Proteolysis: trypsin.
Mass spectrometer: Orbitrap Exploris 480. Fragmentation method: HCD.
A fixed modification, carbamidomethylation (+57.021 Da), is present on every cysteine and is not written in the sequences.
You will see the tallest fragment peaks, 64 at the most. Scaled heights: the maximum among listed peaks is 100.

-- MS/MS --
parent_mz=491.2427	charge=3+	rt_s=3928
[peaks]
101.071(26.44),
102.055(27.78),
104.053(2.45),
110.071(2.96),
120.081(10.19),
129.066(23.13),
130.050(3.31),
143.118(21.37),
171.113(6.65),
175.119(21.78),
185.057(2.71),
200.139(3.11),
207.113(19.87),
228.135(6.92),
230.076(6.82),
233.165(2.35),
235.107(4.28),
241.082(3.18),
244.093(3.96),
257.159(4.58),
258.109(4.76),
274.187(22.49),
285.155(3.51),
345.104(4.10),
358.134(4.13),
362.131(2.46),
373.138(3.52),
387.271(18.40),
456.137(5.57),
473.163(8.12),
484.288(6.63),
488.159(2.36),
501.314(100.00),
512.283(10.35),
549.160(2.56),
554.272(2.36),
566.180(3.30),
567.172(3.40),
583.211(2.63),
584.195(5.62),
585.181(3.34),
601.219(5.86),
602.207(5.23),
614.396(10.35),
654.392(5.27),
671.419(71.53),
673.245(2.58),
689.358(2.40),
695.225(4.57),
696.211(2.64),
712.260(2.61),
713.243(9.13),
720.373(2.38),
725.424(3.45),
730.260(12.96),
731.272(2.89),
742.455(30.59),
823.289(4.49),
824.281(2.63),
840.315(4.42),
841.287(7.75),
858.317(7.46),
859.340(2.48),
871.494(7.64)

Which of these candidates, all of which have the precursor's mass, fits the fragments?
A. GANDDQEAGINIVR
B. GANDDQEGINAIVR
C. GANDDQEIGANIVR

A, which is GANDDQEAGINIVR. The number of matched b and y ions is 14 for A, 10 for B and 11 for C.

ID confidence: 99%
Identified fragments:
* 175.119 = y1 +R
* 274.187 = y2 +V
* 387.271 = y3 +I
* 501.314 = y4 +N
* 614.396 = y5 +I
* 671.419 = y6 +G
* 742.455 = y7 +A
* 871.494 = y8 +E
* 129.066 = b2 +GA
* 358.134 = b4 +ND
* 473.163 = b5 +D
* 601.219 = b6 +Q
* 730.260 = b7 +E
* 858.317 = b9 +AG
* 257.159 = y2-NH3
* 484.288 = y4-NH3
* 654.392 = y6-NH3
* 725.424 = y7-NH3
* 456.137 = b5-NH3
* 583.211 = b6-H2O
* 584.195 = b6-NH3
* 712.260 = b7-H2O
* 713.243 = b7-NH3
* 840.315 = b9-H2O
* 841.287 = b9-NH3
* 101.071 = a2
* 143.118 = internal-GI-CO
* 171.113 = internal-GI
* 200.139 = internal-IN-CO
* 228.135 = internal-IN
* 230.076 = internal-ND
* 244.093 = internal-DQ
* 258.109 = internal-QE
* 285.155 = internal-GIN
* 345.104 = internal-NDD
* 373.138 = internal-DQE
* 488.159 = internal-DDQE
* 102.055 = Imm-E